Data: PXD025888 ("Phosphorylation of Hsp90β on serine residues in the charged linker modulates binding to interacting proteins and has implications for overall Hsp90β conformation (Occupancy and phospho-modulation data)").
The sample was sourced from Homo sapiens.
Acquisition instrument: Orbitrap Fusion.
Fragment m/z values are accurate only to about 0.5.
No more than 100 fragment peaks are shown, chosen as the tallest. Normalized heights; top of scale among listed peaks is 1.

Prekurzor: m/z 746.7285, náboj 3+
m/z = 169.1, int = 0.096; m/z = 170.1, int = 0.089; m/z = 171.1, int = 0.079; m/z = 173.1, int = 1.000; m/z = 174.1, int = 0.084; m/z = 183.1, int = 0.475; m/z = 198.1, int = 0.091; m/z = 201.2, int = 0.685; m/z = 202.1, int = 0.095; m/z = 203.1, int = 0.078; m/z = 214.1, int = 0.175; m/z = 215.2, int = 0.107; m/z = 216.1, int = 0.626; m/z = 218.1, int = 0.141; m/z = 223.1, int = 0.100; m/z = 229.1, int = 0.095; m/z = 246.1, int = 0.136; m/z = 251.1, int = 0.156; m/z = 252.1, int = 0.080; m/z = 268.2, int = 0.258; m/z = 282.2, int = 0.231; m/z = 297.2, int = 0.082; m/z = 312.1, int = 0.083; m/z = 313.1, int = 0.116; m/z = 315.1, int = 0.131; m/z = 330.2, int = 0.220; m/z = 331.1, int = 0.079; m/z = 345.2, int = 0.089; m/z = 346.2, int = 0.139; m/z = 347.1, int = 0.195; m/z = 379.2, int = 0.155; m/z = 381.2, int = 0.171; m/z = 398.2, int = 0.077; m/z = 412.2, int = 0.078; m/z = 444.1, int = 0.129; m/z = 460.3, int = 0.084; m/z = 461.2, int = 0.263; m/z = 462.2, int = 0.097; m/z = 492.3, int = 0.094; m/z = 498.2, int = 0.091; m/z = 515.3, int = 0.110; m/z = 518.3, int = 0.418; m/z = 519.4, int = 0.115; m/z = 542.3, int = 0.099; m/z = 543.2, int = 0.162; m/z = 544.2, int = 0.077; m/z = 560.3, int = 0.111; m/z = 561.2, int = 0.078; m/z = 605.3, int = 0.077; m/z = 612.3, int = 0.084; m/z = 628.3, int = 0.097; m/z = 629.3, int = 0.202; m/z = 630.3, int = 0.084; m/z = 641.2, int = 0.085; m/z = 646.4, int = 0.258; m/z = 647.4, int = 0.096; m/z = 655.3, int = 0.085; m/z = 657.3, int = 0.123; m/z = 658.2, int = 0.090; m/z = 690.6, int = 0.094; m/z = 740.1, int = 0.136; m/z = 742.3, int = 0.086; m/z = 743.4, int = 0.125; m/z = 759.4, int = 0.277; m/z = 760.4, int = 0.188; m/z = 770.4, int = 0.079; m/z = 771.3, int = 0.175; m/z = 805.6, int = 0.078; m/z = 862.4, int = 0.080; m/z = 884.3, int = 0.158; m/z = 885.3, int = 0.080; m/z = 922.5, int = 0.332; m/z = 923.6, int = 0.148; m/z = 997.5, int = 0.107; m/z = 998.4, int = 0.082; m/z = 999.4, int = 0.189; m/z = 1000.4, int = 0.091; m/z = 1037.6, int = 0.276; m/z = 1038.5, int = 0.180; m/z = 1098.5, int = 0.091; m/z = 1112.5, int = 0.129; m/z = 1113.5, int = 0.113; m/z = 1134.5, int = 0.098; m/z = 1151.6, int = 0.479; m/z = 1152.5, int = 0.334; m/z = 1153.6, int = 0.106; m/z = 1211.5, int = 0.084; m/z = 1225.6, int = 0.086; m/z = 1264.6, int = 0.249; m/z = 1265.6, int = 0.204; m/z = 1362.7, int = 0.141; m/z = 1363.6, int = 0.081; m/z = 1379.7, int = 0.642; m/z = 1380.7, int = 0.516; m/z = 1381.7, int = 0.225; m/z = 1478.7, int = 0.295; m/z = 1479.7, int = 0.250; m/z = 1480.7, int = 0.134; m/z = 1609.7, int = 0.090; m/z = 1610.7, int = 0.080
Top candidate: VTVNTNMVDLNDYLQHILK(+8) (confident, 99%)
Mods: a heavy SILAC label on K19; Calculated monoisotopic mass: 2237.1606 Da; Precursor error: +1.4 ppm; Matched intensity: 53%; Bond coverage: 13 of 18; Observed mass: 2237.164 Da
Peak labels:
268.2: y2
381.2: y3
518.3: y4
646.4: y5
759.4: y6
922.5: y7
1037.6: y8
1151.6: y9
1264.6: y10
1379.7: y11
690.6: y11++
1609.7: y13
805.6: y13++
862.4: y14++
201.2: b2
515.3: b5
629.3: b6
251.1: y2-NH3
628.3: y5-H2O
1362.7: y11-NH3
183.1: b2-H2O
282.2: b3-H2O
612.3: b6-NH3
742.3: b7-H2O
743.4: b7-NH3
173.1: a2
740.1: y12++ or b13++
519.4: y4 13C
630.3: b6 13C
647.4: y5 13C
923.6: y7 13C
1038.5: y8 13C
1152.5: y9 13C
1265.6: y10 13C
1363.6: y11-NH3 13C
1380.7: y11 13C
1610.7: y13 13C